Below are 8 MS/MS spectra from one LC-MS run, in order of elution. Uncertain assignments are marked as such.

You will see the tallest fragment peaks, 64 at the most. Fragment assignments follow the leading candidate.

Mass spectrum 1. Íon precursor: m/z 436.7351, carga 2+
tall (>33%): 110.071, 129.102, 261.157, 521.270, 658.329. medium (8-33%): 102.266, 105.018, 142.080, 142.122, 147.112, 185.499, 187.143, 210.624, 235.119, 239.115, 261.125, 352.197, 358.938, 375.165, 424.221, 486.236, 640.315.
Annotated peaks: y1 = 147.112 | y2 = 261.157 | y3 = 424.221 | y4 = 521.270 | y5 = 658.329 | b3 = 352.197 | y1-H2O = 129.102 | a2 = 187.143 | internal-HP = 235.119 | internal-TH = 239.115 | internal-PY = 261.125 | internal-PYN = 375.165 | imm(H) = 110.071
Peptide call: LTHPYNK - 90%

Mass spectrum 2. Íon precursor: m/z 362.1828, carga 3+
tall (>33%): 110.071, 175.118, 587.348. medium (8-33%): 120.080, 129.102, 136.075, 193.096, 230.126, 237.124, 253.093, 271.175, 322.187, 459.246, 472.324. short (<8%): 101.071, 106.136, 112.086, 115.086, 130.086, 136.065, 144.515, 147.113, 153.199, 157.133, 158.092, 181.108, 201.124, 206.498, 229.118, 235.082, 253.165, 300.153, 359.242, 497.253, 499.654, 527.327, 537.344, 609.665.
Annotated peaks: no ion series assigned
Peptide call: unidentified

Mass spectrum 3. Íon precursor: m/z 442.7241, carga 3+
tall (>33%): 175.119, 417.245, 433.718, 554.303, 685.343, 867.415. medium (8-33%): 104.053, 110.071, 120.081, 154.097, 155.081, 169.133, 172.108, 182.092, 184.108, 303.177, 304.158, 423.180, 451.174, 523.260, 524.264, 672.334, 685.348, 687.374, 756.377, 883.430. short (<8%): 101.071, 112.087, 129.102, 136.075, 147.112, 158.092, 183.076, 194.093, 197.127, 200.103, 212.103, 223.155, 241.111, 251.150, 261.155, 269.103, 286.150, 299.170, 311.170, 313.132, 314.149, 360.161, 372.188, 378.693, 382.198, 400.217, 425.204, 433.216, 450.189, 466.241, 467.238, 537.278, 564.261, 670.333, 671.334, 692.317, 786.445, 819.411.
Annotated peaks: no ion series assigned
Peptide call: unassigned

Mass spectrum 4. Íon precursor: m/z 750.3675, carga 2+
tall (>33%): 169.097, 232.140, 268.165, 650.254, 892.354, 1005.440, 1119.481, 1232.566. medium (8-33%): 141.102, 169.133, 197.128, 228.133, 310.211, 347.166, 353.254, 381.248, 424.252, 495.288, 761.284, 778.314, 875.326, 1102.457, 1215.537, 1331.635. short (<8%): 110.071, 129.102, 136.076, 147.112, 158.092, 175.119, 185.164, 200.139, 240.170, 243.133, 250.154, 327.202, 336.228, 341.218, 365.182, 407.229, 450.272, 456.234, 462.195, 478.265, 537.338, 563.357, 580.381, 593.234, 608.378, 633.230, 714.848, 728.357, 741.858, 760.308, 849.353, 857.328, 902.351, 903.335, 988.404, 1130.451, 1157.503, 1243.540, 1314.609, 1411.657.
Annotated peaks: no ion series assigned
Peptide call: no reliable match

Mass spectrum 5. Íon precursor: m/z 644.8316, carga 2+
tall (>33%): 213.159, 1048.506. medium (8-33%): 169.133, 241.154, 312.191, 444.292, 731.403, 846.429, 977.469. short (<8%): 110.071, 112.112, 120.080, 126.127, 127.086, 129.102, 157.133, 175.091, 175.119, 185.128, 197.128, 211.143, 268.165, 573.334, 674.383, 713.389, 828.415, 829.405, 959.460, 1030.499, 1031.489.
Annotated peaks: no ion series assigned
Peptide call: no peptide assigned

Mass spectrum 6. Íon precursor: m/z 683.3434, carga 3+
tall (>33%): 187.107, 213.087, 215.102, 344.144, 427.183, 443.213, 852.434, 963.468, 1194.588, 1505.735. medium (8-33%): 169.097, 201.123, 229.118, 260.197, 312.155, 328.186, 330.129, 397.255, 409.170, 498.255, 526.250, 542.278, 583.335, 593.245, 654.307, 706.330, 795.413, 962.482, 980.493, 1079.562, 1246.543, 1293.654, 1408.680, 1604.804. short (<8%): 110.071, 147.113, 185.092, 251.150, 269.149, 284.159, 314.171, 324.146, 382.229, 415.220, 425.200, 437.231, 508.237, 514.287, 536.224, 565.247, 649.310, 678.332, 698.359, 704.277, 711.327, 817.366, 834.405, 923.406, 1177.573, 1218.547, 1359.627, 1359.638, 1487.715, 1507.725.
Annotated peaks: no ion series assigned
Peptide call: no peptide assigned

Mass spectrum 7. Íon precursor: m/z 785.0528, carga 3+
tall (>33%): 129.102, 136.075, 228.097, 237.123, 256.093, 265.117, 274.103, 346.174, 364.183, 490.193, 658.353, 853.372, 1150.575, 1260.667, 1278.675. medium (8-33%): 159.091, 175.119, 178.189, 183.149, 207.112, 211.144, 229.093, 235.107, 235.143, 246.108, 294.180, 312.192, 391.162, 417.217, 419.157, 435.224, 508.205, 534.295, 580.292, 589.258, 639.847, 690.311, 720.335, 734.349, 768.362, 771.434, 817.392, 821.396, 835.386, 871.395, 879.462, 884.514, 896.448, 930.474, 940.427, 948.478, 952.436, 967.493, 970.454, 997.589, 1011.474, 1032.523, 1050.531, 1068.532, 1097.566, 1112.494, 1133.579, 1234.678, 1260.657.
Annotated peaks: no ion series assigned
Peptide call: unassigned

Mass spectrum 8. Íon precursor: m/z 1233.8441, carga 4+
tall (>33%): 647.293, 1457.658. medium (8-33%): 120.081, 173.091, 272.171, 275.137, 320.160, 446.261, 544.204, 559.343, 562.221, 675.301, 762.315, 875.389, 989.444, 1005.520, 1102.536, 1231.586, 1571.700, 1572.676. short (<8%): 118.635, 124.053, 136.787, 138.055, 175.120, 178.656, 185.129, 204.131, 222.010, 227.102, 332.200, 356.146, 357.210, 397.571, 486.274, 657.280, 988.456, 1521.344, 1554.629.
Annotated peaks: no ion series assigned
Peptide call: no confident match

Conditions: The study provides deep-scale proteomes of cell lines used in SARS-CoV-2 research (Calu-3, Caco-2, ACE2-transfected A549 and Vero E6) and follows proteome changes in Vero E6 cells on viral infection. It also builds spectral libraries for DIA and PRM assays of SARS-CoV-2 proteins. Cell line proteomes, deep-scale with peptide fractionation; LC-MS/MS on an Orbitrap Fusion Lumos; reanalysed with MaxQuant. Proteolytic enzyme: trypsin. Measured on Orbitrap Fusion Lumos.